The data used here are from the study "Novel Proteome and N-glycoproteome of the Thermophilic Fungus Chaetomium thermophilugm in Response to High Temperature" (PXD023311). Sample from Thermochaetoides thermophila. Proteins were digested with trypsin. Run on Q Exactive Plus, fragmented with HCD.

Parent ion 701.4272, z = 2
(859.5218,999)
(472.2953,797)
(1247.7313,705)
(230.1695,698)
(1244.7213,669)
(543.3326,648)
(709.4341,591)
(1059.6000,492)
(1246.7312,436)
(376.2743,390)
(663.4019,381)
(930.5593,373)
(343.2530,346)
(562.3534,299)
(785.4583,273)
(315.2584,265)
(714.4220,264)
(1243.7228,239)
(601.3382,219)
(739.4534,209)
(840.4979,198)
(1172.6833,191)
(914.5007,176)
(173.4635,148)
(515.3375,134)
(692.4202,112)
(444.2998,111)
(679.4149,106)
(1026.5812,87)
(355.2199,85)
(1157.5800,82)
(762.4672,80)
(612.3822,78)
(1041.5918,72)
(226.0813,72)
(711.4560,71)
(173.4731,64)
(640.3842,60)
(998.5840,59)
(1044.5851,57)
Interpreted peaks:
- cleaved tag, 230.1695
- a(1), 315.2584
- b(1), 343.2530
- y(1), 376.2743
- a(2), 444.2998
- b(2), 472.2953
- a(3), 515.3375
- b(3), 543.3326
- y(2), 562.3534
- b(4), 640.3842
- y(3), 663.4019
- p-H2O++, 692.4202
- a(5), 711.4560
- b(5), 739.4534
- y(4), 762.4672
- b(6), 840.4979
- y(5), 859.5218
- y(6), 930.5593
- a(7), 998.5840
- b(7), 1026.5812
- y(7)-H2O, 1041.5918
- y(7), 1059.6000
Call: (tmt)-IEAPVTWK(tmt) (prob. 99%)
Mass error: -2.5 ppm; Share of listed intensity explained: 61%; Bonds covered: 7 of 7; Precursor neutral mass: 1400.840 Da; Stretches of unproven order: none